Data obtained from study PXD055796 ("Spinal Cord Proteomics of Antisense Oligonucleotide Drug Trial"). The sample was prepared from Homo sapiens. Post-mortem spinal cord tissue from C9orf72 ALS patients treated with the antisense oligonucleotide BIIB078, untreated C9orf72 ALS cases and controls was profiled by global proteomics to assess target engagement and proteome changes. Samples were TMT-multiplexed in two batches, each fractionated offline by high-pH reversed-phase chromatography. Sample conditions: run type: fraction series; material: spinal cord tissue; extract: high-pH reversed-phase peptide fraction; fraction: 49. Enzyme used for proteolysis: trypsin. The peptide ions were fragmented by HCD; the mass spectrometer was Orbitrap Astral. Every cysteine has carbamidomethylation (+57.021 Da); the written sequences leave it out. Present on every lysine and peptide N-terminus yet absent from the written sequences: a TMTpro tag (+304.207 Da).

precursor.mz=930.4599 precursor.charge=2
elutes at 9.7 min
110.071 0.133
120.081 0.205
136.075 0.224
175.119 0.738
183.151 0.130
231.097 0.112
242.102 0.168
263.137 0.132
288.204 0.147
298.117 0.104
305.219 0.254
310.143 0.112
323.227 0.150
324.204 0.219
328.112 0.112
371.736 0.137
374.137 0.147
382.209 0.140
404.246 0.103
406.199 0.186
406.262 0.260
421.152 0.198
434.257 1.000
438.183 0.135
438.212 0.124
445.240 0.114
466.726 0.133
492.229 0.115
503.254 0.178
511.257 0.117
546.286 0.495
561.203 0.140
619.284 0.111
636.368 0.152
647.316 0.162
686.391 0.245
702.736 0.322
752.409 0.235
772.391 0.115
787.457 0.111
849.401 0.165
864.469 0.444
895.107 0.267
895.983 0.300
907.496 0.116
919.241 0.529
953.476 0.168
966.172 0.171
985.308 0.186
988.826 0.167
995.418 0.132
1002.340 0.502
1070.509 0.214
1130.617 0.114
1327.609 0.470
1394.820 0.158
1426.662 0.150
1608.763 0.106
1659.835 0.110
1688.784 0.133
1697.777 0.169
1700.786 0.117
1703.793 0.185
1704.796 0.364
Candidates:
* EVPCYVFDEELR [secure, 99%]
Chemical formula: C77[13C]7H127N17[15N]2O26S; Calculated monoisotopic mass: 1858.9096 Da; Share of listed intensity explained: 32%; Backbone bonds with an ion: 7 of 11; Taxon: Homo sapiens; Measured neutral mass: 1858.905 Da; Order taken from the database: P3-C4, V6-D8
Annotated peaks:
| m/z | ion |
|---|---|
| 434.257 | b1 |
| 175.119 | y1 |
| 546.286 | y4 |
| 1327.609 | y10 |
| 406.262 | a1 |
| 136.075 | imm. Y |
| 1070.509 | y8 |
| 120.081 | imm. F |
| 421.152 | int. PCY |
| 953.476 | b5 |
| 1426.662 | y11 |
| 288.204 | y2 |
| 772.391 | b4-H2O |